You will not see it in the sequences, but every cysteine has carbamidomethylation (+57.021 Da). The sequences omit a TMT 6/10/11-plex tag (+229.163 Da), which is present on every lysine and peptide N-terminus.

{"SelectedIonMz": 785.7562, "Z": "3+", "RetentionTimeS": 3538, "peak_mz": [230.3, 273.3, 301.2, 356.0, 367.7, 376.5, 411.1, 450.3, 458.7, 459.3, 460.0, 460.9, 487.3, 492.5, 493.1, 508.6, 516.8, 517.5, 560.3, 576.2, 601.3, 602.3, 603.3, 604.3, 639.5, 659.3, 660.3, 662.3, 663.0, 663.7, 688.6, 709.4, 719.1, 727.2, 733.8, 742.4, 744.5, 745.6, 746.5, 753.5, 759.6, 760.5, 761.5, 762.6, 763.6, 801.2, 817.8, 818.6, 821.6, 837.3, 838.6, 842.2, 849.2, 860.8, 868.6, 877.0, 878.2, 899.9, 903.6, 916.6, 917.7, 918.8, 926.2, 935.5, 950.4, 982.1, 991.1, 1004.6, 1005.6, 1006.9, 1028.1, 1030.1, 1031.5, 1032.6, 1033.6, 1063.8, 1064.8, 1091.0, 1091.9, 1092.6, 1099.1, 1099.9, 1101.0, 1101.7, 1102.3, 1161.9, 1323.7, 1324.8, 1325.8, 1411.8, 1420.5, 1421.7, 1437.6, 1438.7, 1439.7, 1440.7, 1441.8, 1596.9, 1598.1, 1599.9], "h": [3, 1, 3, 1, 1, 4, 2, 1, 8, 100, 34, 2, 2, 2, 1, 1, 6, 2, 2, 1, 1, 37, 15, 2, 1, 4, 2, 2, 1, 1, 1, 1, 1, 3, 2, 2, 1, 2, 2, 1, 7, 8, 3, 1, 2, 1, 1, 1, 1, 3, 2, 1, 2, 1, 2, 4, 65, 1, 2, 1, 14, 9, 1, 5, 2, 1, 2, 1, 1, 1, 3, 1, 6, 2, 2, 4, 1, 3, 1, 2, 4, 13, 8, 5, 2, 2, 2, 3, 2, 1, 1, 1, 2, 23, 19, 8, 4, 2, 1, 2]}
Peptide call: AWDGPFQYEDPSKK (firm, 99%)
Modified residues: only the fixed ones | Calculated monoisotopic mass: 2354.2515 Da | Precursor mass error: -2.0 ppm | Matched intensity: 49% | Bond coverage: 9 of 13 | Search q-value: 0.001 | Measured neutral mass: 2354.247 Da | Residues the ladder does not order: P5-F6, Y8-E9, P11-K13
Peaks accounted for: b1 at 301.2 | y1 at 376.5 | a2 at 459.3 | b3 at 602.3 | b3 isotope at 603.3 | b4 at 659.3 | b4 isotope at 660.3 | y8(2+) at 727.2 | b11-H2O(2+) at 759.6 | y10(2+) at 849.2 | b6 at 903.6 | y4 at 917.7 | y4 isotope at 918.8 | y12(2+) at 935.5 | y13(2+) at 1028.1 | b7 at 1031.5 | b9 at 1323.7 | y7 at 1324.8 | y7 isotope at 1325.8 | b10 at 1438.7 | b10 isotope at 1439.7

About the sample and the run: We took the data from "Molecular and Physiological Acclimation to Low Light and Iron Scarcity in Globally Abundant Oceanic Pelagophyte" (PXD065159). The sample under study is from Pelagomonas calceolata. The study examines how the marine pelagophyte Pelagomonas calceolata acclimates to combined iron and light limitation. Cultures grown at high or low light and iron replete, deplete, or iron-resupplied were sampled at day and night for TMT-labelled proteomics, pooled into five TMT 10-plex sets with internal reference channels and fractionated by high-pH chromatography. Sample conditions: strain: CCMP1756; material: cells; medium: Aquil synthetic seawater; mixed conditions: iron replete, deplete and resupply at high and low light, day and night, plus pooled reference; fraction: 10. The proteins had been digested by trypsin. For these measurements the instrument was LTQ Orbitrap Velos and fragmentation was done by CID. Fragments were measured at unit resolution, so match them within 0.5 m/z.